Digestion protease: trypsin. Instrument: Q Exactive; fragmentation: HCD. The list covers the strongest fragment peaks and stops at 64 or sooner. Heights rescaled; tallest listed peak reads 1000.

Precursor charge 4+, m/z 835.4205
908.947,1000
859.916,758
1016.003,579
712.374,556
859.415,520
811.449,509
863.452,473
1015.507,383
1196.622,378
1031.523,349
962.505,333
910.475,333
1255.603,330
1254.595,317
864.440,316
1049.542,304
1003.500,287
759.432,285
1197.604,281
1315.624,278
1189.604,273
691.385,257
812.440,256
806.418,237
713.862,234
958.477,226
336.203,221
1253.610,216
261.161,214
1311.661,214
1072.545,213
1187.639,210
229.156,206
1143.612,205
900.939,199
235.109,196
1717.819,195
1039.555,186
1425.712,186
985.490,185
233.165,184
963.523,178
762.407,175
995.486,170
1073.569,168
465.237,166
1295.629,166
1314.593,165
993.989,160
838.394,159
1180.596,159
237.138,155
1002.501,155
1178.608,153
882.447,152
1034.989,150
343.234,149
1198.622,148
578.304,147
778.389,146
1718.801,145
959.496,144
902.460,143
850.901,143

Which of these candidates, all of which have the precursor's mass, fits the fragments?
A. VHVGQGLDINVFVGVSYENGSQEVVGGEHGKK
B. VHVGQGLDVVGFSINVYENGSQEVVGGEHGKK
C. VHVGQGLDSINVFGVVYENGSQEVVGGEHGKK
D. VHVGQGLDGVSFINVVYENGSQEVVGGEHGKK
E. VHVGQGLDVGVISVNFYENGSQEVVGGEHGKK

Candidate D. Count the b and y ions that match: 12 for A, 13 for B, 15 for C, 19 for D and 13 for E.

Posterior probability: 0.99
Annotated peaks:
| m/z | ion |
|---|---|
| 233.17 | int. FI-CO |
| 235.11 | int. SF |
| 237.14 | b2 |
| 261.16 | int. FI |
| 336.20 | b3 |
| 578.30 | b6 |
| 691.39 | b7 |
| 712.37 | y7 |
| 806.42 | b8 |
| 811.45 | y8 |
| 850.90 | y16-NH3++ |
| 859.42 | y16++ |
| 859.92 | y16++ 13C |
| 863.45 | b9 |
| 908.95 | y17++ |
| 958.48 | y18++ |
| 962.51 | b10 |
| 1015.51 | y19++ |
| 1016.00 | y19++ 13C |
| 1031.52 | b11-H2O |
| 1039.56 | y10 |
| 1049.54 | b11 |
| 1178.61 | b12-H2O |
| 1180.60 | y22-NH3++ |
| 1196.62 | b12 |
| 1255.60 | b24-H2O++ |
| 1311.66 | y13 |
| 1315.62 | y25-H2O++ |
| 1425.71 | y14 |
| 1717.82 | y16 |